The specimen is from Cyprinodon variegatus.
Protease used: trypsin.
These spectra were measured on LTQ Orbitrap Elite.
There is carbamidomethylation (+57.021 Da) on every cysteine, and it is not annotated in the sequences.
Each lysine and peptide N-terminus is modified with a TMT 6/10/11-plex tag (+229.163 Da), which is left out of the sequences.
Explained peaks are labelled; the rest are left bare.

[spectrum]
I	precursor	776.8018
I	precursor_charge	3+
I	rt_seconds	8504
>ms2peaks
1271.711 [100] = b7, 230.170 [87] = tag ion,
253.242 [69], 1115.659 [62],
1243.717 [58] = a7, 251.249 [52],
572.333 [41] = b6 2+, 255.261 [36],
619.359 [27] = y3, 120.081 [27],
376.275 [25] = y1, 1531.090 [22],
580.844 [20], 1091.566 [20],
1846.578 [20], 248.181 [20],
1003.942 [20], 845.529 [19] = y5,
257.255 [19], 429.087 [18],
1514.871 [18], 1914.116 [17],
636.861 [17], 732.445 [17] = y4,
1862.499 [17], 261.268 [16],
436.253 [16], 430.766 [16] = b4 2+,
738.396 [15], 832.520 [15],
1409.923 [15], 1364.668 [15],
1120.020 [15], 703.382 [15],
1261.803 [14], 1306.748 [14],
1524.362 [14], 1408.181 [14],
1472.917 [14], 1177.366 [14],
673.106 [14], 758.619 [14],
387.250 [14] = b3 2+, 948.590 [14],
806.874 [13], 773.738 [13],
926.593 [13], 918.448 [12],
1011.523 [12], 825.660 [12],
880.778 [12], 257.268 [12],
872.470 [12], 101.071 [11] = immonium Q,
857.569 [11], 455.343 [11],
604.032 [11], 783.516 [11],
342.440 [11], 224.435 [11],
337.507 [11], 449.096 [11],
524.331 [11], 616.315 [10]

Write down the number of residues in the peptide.
A total of 14 residues.

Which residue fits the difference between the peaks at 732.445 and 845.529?
The residue matching the gap of 113.084 is leucine or isoleucine (L/I), residue mass 113.084.

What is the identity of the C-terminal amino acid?
K (lysine).

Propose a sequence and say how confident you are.
KGESPWQVLLLNEK (confidence 0.99)

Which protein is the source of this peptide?
Vitamin K-dependent protein C (A0A3Q2DFD0), residues 202 to 215.

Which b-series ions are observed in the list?
b3, b4, b6 and b7.

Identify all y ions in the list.
y1, y3, y4 and y5.

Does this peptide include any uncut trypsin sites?
Yes: after K1 (1 in all).